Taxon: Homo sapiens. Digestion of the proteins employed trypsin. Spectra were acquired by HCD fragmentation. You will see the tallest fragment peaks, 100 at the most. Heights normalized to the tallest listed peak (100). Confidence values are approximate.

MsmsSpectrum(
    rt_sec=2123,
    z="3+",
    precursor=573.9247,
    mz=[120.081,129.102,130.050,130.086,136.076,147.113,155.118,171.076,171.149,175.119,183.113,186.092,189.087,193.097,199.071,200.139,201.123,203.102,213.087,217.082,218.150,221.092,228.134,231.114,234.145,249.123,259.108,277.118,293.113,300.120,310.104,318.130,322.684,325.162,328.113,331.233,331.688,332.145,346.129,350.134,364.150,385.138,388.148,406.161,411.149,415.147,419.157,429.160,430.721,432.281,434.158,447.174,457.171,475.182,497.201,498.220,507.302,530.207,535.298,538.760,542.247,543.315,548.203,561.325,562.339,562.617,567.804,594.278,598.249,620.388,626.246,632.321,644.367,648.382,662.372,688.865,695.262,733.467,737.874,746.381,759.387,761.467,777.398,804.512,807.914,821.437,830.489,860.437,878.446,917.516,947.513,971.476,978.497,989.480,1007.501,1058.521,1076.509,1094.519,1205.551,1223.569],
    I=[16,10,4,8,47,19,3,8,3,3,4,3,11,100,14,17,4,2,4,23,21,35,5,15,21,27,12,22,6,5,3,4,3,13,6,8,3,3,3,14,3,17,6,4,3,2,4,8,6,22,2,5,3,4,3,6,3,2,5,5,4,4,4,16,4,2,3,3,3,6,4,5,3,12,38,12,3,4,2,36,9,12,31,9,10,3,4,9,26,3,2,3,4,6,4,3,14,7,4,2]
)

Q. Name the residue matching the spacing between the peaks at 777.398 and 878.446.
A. Measured gap 101.048 versus residue mass 101.048: a match to threonine (T).

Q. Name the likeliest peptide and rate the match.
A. GYEFESETDTETIAK
Estimated confidence: 0.99
Competing matches: n/a

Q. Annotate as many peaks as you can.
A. imm. F (120.081), y1-H2O (129.102), y1-NH3 (130.086), imm. Y (136.076), y1 (147.113), internal ES-CO (189.087), a2 (193.097), internal ES-H2O (199.071), y2-H2O (200.139), y2-NH3 (201.123), internal ES (217.082), y2 (218.150), b2 (221.092), internal EF-CO (249.123), internal EF-H2O (259.108), internal EF (277.118), internal YE (293.113), internal SET-H2O (300.120), internal SET (318.130), y6-H2O^2+ (322.684), y3 (331.233), y6^2+ (331.688), internal TET (332.145), b3 (350.134), internal FES (364.150), internal EFE-H2O (388.148), internal EFE (406.161), y8-H2O^2+ (430.721), y4 (432.281), internal ESET (447.174), b4 (497.201), y10-H2O^2+ (538.760), y5-H2O (543.315), y5 (561.325), a5 (598.249), b5 (626.246), y6-H2O (644.367), y6 (662.372), b6-H2O (695.262), y7-H2O (759.387), y7 (777.398), y8-H2O (860.437), y8 (878.446), y9-H2O (989.480), y10-H2O (1076.509), y10 (1094.519), y11-H2O (1205.551), y11 (1223.569)

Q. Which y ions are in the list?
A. y1, y2, y3, y4, y5, y6, y7, y8, y10 and y11.